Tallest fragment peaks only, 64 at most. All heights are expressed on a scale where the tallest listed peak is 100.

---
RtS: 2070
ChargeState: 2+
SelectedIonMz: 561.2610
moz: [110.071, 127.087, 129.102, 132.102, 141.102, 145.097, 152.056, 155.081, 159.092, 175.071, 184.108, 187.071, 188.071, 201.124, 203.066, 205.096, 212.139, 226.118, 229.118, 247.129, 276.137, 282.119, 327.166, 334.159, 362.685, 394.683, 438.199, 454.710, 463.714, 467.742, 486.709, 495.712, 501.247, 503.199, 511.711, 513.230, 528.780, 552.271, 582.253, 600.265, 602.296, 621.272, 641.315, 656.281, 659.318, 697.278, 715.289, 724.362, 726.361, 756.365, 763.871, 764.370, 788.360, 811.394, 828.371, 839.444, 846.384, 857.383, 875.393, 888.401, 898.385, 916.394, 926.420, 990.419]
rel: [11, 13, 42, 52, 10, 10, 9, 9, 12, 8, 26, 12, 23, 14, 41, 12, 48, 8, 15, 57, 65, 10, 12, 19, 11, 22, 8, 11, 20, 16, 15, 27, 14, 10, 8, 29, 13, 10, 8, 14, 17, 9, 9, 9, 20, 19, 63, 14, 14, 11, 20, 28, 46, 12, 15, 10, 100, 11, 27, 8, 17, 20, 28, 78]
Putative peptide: M(ox)KPGATGESDL (99%)
PTMs: oxidation on M1
Chemical formula: C45H76N12O19S
Calculated monoisotopic mass: 1120.5070 Da
Error: +0.4 ppm
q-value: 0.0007
Protein's organism: Homo sapiens
Peak labels: y_1 +L (132.102) | y_2 +D (247.129) | y_3 +S (334.159) | y_6 +TGE (621.272) | y_9 +PGA (846.384) | b_2 +M(ox)K (276.137) | b_5 +PGA (501.247) | b_6 +T (602.296) | b_7 +G (659.318) | b_8 +E (788.360) | b_8^2 (394.683) | b_9 +S (875.393) | b_9^2 (438.199) | b_10 +D (990.419) | b_10^2 (495.712) | y_2-H2O (229.118) | y_9-H2O (828.371) | b_2-CH4SO (212.139) | b_8-CH4SO (724.362) | b_9-CH4SO (811.394) | b_9-H2O (857.383) | b_10-CH4SO (926.420) | b_10-H2O^2 (486.709) | int. PG-CO (127.087) | int. PG (155.081) | int. SD-CO (175.071) | int. GE (187.071) | int. SD (203.066) | int. PGA (226.118) | int. PGAT (327.166) | int. PGATGE (513.230)

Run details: The sample was taken from Homo sapiens. The sample: extract: HLA-I bound peptides (immunoprecipitation). Digestion enzyme: none used. Note that the data were acquired on Orbitrap Fusion Lumos with HCD fragmentation.